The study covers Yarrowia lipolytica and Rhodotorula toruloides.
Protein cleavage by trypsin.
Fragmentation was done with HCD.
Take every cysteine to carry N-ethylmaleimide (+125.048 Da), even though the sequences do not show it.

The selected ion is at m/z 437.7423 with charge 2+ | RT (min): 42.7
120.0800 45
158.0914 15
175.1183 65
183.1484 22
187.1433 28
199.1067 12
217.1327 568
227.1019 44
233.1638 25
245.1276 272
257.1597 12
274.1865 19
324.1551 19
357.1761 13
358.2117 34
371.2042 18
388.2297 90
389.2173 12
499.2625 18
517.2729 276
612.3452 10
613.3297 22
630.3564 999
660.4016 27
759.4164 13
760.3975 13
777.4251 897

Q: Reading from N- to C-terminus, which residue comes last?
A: It is arginine (R).

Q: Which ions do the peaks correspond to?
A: 120.0800 is imm(F), 158.0914 is y1-NH3+, 175.1183 is y1+, 217.1327 is a2+, 245.1276 is b2+, 257.1597 is y2-NH3+, 274.1865 is y2+, 357.1761 is int LEN, 358.2117 is b3+, 371.2042 is y3-NH3+, 388.2297 is y3+, 389.2173 is y6++, 499.2625 is y4-H2O+, 517.2729 is y4+, 612.3452 is y5-H2O+, 613.3297 is y5-NH3+, 630.3564 is y5+, 759.4164 is y6-H2O+, 760.3975 is y6-NH3+, 777.4251 is y6+

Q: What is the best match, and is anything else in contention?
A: PFLENVR [near certain]

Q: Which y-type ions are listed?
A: y1, y2, y3, y4, y5 and y6.

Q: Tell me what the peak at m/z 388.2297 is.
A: m/z 388.2297: y3+, the last 3 residues (NVR), charge 1+.

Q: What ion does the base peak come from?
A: That peak, m/z 630.3564, is y5+: the last 5 residues (LENVR), charge 1+.